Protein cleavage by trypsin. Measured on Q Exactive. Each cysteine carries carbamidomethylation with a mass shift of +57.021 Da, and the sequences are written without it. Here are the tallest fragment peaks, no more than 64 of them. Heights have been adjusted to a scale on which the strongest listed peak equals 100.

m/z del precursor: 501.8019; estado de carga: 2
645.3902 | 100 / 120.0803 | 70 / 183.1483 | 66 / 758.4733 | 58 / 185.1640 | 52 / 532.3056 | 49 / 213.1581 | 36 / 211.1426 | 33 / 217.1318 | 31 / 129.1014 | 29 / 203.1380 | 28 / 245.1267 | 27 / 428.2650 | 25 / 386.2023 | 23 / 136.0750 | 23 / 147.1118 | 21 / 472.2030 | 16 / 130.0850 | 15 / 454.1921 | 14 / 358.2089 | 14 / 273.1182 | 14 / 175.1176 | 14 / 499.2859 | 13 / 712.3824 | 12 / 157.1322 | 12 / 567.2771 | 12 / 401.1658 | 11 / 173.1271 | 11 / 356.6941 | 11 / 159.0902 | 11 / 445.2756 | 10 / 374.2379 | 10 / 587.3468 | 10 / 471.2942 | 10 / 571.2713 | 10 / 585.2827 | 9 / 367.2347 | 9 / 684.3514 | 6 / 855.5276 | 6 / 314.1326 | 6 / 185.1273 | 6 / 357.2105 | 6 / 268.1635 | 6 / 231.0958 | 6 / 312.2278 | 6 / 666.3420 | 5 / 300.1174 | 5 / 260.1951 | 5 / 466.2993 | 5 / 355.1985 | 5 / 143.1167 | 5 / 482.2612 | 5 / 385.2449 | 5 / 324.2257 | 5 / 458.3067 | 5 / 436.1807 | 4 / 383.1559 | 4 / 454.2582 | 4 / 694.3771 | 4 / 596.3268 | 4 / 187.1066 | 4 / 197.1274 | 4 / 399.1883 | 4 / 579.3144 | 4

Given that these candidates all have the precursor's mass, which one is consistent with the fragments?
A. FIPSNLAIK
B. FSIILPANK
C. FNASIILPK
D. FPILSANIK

Pick D, FPILSANIK.

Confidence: 99%
Fragment matches:
m/z 120.0803: imm F
m/z 129.1014: y1-H2O
m/z 130.0850: y1-NH3
m/z 147.1118: y1
m/z 183.1483: internal PI-CO
m/z 211.1426: internal PI
m/z 217.1318: a2
m/z 245.1267: b2
m/z 260.1951: y2
m/z 273.1182: internal SAN
m/z 324.2257: internal PIL
m/z 357.2105: y3-NH3
m/z 358.2089: b3
m/z 374.2379: y3
m/z 385.2449: internal ILSA
m/z 386.2023: internal LSAN
m/z 428.2650: y8^2
m/z 445.2756: y4
m/z 471.2942: b4
m/z 532.3056: y5
m/z 645.3902: y6
m/z 758.4733: y7
m/z 855.5276: y8